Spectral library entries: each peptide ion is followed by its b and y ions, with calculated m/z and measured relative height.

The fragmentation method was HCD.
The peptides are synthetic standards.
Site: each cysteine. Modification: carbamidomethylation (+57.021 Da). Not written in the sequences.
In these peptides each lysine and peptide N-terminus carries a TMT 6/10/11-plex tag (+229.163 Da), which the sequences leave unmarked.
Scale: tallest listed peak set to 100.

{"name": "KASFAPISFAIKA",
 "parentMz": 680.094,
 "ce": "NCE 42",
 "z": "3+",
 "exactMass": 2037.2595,
 "peakList": [[294.218, 5, "b1^2+"], [329.736, 10, "b2^2+"], [373.252, 63, "b3^2+"], [446.786, 74, "b4^2+"], [447.313, 59, "y2"], [482.305, 100, "b5^2+"], [530.831, 19, "b6^2+"], [560.397, 33, "y3"], [587.373, 14, "b7^2+"], [630.889, 16, "b8^2+"], [631.434, 30, "y4"], [658.465, 7, "b2"], [690.908, 2, "y11^2+"], [704.424, 2, "b9^2+"], [739.942, 1, "b10^2+"], [745.497, 13, "b3"], [778.502, 16, "y5"], [865.534, 31, "y6"], [892.566, 20, "b4"], [963.603, 21, "b5"], [978.619, 5, "y7"], [1075.671, 7, "y8"], [1146.708, 2, "y9"], [1173.740, 2, "b7"]]}

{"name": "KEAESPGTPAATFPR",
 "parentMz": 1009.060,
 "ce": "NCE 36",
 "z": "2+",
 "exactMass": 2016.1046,
 "peakList": [[175.119, 22, "y1"], [272.172, 45, "y2"], [419.240, 22, "y3"], [520.288, 13, "y4"], [579.332, 10, "b7^2+"], [587.428, 72, "b1"], [591.325, 13, "y5"], [629.856, 56, "b8^2+"], [662.362, 4, "y6"], [678.382, 6, "b9^2+"], [713.901, 42, "b10^2+"], [716.471, 60, "b2"], [749.419, 43, "b11^2+"], [759.415, 53, "y7"], [787.508, 30, "b3"], [799.943, 31, "b12^2+"], [860.462, 6, "y8"], [873.477, 13, "b13^2+"], [916.550, 88, "b4"], [1003.582, 72, "b5"], [1014.537, 84, "y10"], [1101.569, 100, "y11"], [1157.657, 17, "b7"], [1258.704, 58, "b8"], [1301.648, 61, "y13"], [1426.794, 14, "b10"], [1430.691, 55, "y14"], [1497.831, 14, "b11"], [1598.879, 8, "b12"], [1745.947, 7, "b13"], [1843.000, 11, "b14"]]}

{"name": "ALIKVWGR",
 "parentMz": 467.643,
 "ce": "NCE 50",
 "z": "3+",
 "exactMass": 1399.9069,
 "peakList": [[175.119, 69, "y1"], [232.140, 22, "y2"], [301.207, 89, "b1"], [414.291, 100, "b2"], [418.220, 20, "y3"], [442.820, 22, "b4^2+"], [494.319, 3, "y6^2+"], [517.288, 14, "y4"], [527.375, 41, "b3"], [874.546, 4, "y5"]]}

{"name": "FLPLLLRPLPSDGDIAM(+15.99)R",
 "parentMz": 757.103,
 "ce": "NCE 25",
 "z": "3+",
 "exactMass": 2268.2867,
 "peakList": [[175.119, 11, "y1"], [377.239, 9, "b1"], [393.191, 2, "y3"], [489.221, 4, "y9^2+"], [490.323, 16, "b2"], [506.276, 48, "y4"], [541.868, 32, "b7^2+"], [594.290, 2, "y11^2+"], [646.936, 5, "b9^2+"], [678.324, 44, "y6"], [700.460, 4, "b4"], [728.882, 2, "y13^2+"], [796.492, 93, "b12^2+"], [813.544, 5, "b5"], [882.516, 100, "b14^2+"], [890.493, 18, "y16^2+"], [939.059, 8, "b15^2+"], [947.035, 7, "y17^2+"], [974.577, 10, "b16^2+"], [977.436, 5, "y9"], [1048.095, 8, "b17^2+"], [1187.573, 13, "y11"]]}

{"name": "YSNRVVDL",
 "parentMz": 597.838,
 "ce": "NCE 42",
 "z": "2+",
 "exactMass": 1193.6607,
 "peakList": [[132.102, 11, "y1"], [247.129, 25, "y2"], [375.708, 100, "b4^2+"], [393.234, 64, "b1"], [425.243, 21, "b5^2+"], [445.266, 1, "y4"], [474.777, 28, "b6^2+"], [480.266, 44, "b2"], [532.290, 74, "b7^2+"], [594.308, 36, "b3"], [601.367, 4, "y5"], [715.410, 6, "y6"], [750.410, 2, "b4"], [802.442, 15, "y7"], [849.478, 2, "b5"]]}

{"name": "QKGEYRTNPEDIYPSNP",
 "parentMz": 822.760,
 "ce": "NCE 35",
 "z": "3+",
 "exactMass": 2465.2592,
 "peakList": [[116.071, 17, "y1"], [230.114, 5, "y2"], [317.146, 2, "y3"], [358.229, 2, "b1"], [414.198, 10, "y4"], [715.487, 1, "b2"], [718.407, 6, "b8^2+"], [831.454, 5, "b10^2+"], [888.968, 100, "b11^2+"], [901.551, 5, "b4"], [945.510, 33, "b12^2+"], [1027.041, 37, "b13^2+"], [1119.084, 4, "b15^2+"], [1176.105, 8, "b16^2+"]]}

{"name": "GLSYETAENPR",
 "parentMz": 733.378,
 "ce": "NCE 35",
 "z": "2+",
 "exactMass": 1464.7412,
 "peakList": [[175.119, 41, "y1"], [272.172, 100, "y2"], [287.192, 74, "b1"], [386.215, 74, "y3"], [400.276, 57, "b2"], [487.308, 54, "b3"], [515.257, 8, "y4"], [586.294, 13, "y5"], [650.371, 41, "b4"], [687.342, 49, "y6"], [779.414, 71, "b5"], [816.385, 18, "y7"], [880.461, 39, "b6"], [951.498, 28, "b7"], [979.448, 10, "y8"], [1066.480, 25, "y9"], [1080.541, 38, "b8"], [1179.564, 8, "y10"], [1194.584, 25, "b9"]]}

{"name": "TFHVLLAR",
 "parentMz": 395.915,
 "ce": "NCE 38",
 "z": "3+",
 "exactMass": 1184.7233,
 "peakList": [[175.119, 42, "y1"], [246.156, 10, "y2"], [308.176, 18, "b3^2+"], [331.218, 61, "b1"], [354.729, 1, "y6^2+"], [357.710, 2, "b4^2+"], [359.240, 25, "y3"], [472.324, 54, "y4"], [478.286, 100, "b2"], [571.393, 20, "y5"], [615.345, 19, "b3"], [708.452, 1, "y6"]]}

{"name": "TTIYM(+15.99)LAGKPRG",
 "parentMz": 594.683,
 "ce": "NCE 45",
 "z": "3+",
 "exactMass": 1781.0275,
 "peakList": [[329.193, 35, "y3"], [331.218, 37, "b1"], [372.240, 7, "y5^2+"], [407.758, 10, "y6^2+"], [432.266, 76, "b2"], [464.301, 14, "y7^2+"], [545.350, 100, "b3"], [686.451, 5, "y4"], [708.413, 55, "b4"], [743.473, 22, "y5"], [814.510, 27, "y6"], [855.448, 5, "b5"], [927.594, 18, "y7"]]}

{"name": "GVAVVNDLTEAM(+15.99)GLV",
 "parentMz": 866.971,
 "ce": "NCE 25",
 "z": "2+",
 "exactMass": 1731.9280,
 "peakList": [[231.170, 21, "y2"], [506.264, 22, "y5"], [556.366, 36, "b4"], [655.434, 43, "b5"], [769.477, 31, "b6"], [849.439, 22, "y8"], [884.504, 36, "b7"], [997.588, 100, "b8"], [1098.636, 50, "b9"], [1227.678, 71, "b10"], [1298.715, 61, "b11"]]}